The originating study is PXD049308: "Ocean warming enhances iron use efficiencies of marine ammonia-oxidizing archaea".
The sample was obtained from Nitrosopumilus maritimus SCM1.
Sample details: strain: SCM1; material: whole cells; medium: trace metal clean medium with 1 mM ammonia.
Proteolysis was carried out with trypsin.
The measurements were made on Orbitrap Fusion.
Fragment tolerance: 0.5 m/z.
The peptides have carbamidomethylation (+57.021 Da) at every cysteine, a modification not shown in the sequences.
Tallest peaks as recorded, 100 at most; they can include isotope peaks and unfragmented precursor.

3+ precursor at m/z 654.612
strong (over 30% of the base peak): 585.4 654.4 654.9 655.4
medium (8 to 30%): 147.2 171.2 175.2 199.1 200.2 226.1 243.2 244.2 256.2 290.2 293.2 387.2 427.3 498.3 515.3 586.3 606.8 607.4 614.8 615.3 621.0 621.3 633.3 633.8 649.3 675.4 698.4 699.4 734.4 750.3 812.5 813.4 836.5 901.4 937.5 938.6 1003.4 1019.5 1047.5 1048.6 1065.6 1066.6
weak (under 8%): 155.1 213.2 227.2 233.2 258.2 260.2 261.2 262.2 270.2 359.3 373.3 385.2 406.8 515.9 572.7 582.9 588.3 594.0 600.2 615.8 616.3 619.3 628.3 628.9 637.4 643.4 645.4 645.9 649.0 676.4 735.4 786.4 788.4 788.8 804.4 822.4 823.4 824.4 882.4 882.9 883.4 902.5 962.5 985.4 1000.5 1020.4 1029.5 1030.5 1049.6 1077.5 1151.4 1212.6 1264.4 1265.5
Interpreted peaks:
m/z 175.2: y1
m/z 290.2: y2
m/z 427.3: y3
m/z 498.3: y4
m/z 585.4: y5
m/z 293.2: y5++
m/z 698.4: y6
m/z 812.5: y7
m/z 406.8: y7++
m/z 1000.5: y9
m/z 1212.6: y11
m/z 606.8: y11++
m/z 788.4: y14++
m/z 882.4: y16++
m/z 621.3: y17+++
m/z 199.1: b2
m/z 256.2: b3
m/z 387.2: b4
m/z 750.3: b7
m/z 962.5: b9
m/z 1019.5: b10
m/z 1264.4: b12
m/z 171.2: a2
m/z 359.3: a4
m/z 586.3: y5 M+1
m/z 699.4: y6 M+1
m/z 813.4: y7 M+1
m/z 1020.4: b10 M+1
m/z 1265.5: b12 M+1
Candidate: TPGMTM[Oxidation]DPDGMNISAHDR
Match probability: 0.75
Other possibilities: TPGMTMDPDGM[Oxidation]NISAHDR (prob. 0.15); TPGM[Oxidation]TMDPDGMNISAHDR (prob. 0.05)
The peaks do not settle the modification site.
Taxon: Nitrosopumilus maritimus
Neutral mass: 1960.814 Da